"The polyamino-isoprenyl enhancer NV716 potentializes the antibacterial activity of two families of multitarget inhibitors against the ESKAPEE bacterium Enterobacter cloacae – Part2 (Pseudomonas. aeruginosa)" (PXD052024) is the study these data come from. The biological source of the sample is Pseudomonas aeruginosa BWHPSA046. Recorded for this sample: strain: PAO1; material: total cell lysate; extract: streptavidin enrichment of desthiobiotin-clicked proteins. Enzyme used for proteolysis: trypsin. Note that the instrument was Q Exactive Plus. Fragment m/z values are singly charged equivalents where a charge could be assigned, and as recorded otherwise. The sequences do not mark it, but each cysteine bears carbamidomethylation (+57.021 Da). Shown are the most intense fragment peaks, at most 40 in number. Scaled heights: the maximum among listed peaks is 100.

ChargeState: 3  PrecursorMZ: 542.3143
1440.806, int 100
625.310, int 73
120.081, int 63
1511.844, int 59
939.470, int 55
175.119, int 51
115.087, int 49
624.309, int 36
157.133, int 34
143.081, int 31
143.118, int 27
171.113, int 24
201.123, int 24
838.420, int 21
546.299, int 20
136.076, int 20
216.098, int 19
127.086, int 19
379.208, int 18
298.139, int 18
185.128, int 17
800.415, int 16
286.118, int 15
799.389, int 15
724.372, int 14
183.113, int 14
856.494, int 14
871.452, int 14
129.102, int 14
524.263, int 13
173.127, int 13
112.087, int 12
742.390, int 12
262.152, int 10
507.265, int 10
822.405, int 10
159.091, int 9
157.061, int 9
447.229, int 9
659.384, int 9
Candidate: LAALRPGTWLVNASR [high, 99%]
Molecular formula: C73H121N23O19
Mass error: +0.1 ppm
Share of listed intensity explained: 33%
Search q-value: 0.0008
Residues whose order the peaks leave open: A3-W9, N12-A13
Ion assignments:
112.09 → immonium R-NH3
157.13 → a(2)
159.09 → immonium W
175.12 → y(1)
185.13 → b(2)
262.15 → y(2)
447.23 → y(4)
546.30 → y(5)
659.38 → y(6)
1440.81 → y(13)
1511.84 → y(14)